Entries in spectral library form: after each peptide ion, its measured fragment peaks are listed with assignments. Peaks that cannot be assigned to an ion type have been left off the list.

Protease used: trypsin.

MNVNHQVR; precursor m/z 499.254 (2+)
158.0922;12 = y1-NH3
175.1189;82 = y1
186.1234;23 = internal NV-CO
214.1182;14 = internal NV
218.0952;9 = a2
229.0642;21 = b2-NH3
246.0905;88 = b2
252.1093;10 = internal NH
266.1240;15 = internal HQ
270.1553;11 = y4(2+)
274.1862;26 = y2
318.6660;7 = y5-NH3(2+)
327.1783;14 = y5(2+)
345.1600;10 = b3
368.1988;15 = y6-NH3(2+)
376.7107;14 = y6(2+)
380.1695;7 = internal NHQ
402.2452;38 = y3
425.2176;7 = y7-NH3(2+)
425.7232;7 = y7-NH3(2+) isotope
433.7314;16 = y7(2+)
479.2359;7 = internal VNHQ
490.7420;11 = prec-NH3(2+)
522.2751;8 = y4-NH3
539.3043;66 = y4
636.3167;20 = y5-NH3
653.3470;100 = y5
735.3902;12 = y6-NH3
752.4167;54 = y6
849.4376;11 = y7-NH3
866.4590;37 = y7
Assignment confidence: 0.99

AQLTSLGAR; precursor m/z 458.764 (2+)
158.0922;23 = y1-NH3
175.1189;91 = y1
183.0764;56 = b2-NH3
200.1031;81 = b2
242.1495;11 = internal LGA
286.1497;13 = y3-NH3
303.1780;24 = y3
416.2597;17 = y4
604.3416;67 = y6
717.4247;100 = y7
828.4561;19 = y8-NH3
Assignment confidence: 0.99

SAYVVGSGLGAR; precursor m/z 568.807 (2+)
129.0659;3 = internal GA
131.0817;6 = a2
136.0758;100 = imm Y
158.0926;5 = y1-NH3
159.0764;8 = b2
171.1495;7 = internal VV-CO
175.1194;19 = y1
199.1448;3 = internal VV
235.1436;14 = internal YV-CO
240.1339;3 = internal SGL-H2O
242.1494;2 = internal LGA
246.1569;3 = y2
258.1444;3 = internal SGL
263.1397;7 = internal YV
286.1507;3 = y3-NH3
303.1765;3 = y3
304.1257;2 = b3-H2O
322.1400;28 = b3
393.2127;3 = a4
421.2092;6 = b4
473.2853;4 = y5
560.3165;7 = y6
617.3369;35 = y7
699.3760;3 = y8-NH3
716.4048;49 = y8
815.4726;15 = y9
978.5405;4 = y10
Assignment confidence: 0.99

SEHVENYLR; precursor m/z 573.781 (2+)
136.0758;26 = imm Y
158.0924;11 = y1-NH3
175.1190;60 = y1
189.0870;19 = a2
209.1397;40 = internal HV-CO
217.0811;5 = b2
237.1345;26 = internal HV
249.0981;12 = internal EH-H2O
267.1082;10 = internal EH
271.1757;8 = y2-NH3
288.2027;8 = y2
336.1302;31 = b3-H2O
343.1623;5 = internal VEN
354.1404;63 = b3
425.2137;6 = a4
434.2375;5 = y3-NH3
451.2698;6 = y3
453.2088;7 = b4
465.7429;70 = y7(2+)
548.2838;6 = y4-NH3
565.3097;29 = y4
676.3412;7 = y5-H2O
694.3512;100 = y5
793.4196;99 = y6
930.4781;22 = y7
Assignment confidence: 0.99

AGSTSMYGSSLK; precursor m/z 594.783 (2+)
129.0663;41 = b2
129.1025;35 = y1-H2O
130.0867;21 = y1-NH3
136.0759;50 = imm Y
145.0606;10 = internal GS
147.1128;38 = y1
161.0922;20 = internal ST-CO
171.0765;50 = internal ST-H2O
189.0863;21 = internal ST
198.0878;28 = b3-H2O
216.0983;24 = b3
219.0787;8 = internal SM
260.1969;12 = y2
299.1355;22 = b4-H2O
347.2279;22 = y3
434.2603;14 = y4
478.2325;10 = y9-H2O(2+)
491.2844;71 = y5
654.3447;100 = y6
785.3878;54 = y7
854.4122;14 = y8-H2O
872.4178;86 = y8
973.4747;27 = y9
1060.4923;9 = y10
Assignment confidence: 0.99

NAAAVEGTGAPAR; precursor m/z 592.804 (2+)
143.0816;8 = internal AA
143.1177;7 = internal AV-CO
158.0923;45 = a2
169.0605;9 = b2-NH3
169.0968;8 = internal AP
171.1126;7 = internal AV
175.1190;28 = y1
186.0872;100 = b2
214.1187;9 = internal AAA
229.1309;18 = a3
239.1144;6 = b3-H2O
240.0975;21 = b3-NH3
242.1497;5 = internal AAV
257.1241;89 = b3
311.1355;13 = b4-NH3
326.1819;31 = y3-NH3
328.1612;51 = b4
343.2083;21 = y3
414.2450;8 = y4
427.2298;6 = b5
471.2673;20 = y5
572.3156;14 = y6
611.3226;5 = y7-H2O
629.3361;82 = y7
740.3671;13 = y8-H2O
758.3782;90 = y8
857.4460;67 = y9
910.4775;5 = y10-H2O
928.4830;60 = y10
999.5204;37 = y11
Assignment confidence: 0.99